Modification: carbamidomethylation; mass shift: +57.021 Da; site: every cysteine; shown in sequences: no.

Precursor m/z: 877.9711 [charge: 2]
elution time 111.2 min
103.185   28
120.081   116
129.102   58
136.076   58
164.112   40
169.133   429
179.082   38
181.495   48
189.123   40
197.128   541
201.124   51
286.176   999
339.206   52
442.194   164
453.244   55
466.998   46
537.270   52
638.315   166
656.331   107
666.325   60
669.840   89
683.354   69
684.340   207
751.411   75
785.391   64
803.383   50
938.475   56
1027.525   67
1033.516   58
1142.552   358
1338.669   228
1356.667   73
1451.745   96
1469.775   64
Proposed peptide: GPLANTFPSAADITLPVA (probable)
PTMs: none; Formula: C80H127N19O25; Bond coverage: 7 of 17; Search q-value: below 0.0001; Protein match: Ribosomal protein RPL10 (RPL10, A0A125YSQ4); Residues: 204-221; Organism: Toxoplasma gondii
Peak assignments: 120.08 -> imm. F | 169.13 -> int PV-CO | 189.12 -> y2 | 197.13 -> int PV | 286.18 -> y3 | 339.21 -> b4 | 442.19 -> int PSAAD | 453.24 -> b5 | 537.27 -> b6-NH3 | 683.35 -> b7-H2O | 684.34 -> b7-NH3 | 938.48 -> b10-H2O | 1027.53 -> b11 | 1142.55 -> b12 | 1338.67 -> b14-H2O | 1356.67 -> b14 | 1451.75 -> b15-H2O | 1469.78 -> b15

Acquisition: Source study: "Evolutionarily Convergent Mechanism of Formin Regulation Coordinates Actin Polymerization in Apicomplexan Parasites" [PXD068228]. The sample derives from Toxoplasma gondii ME49. The enzyme used for digestion was trypsin. Acquisition was done on Orbitrap Eclipse.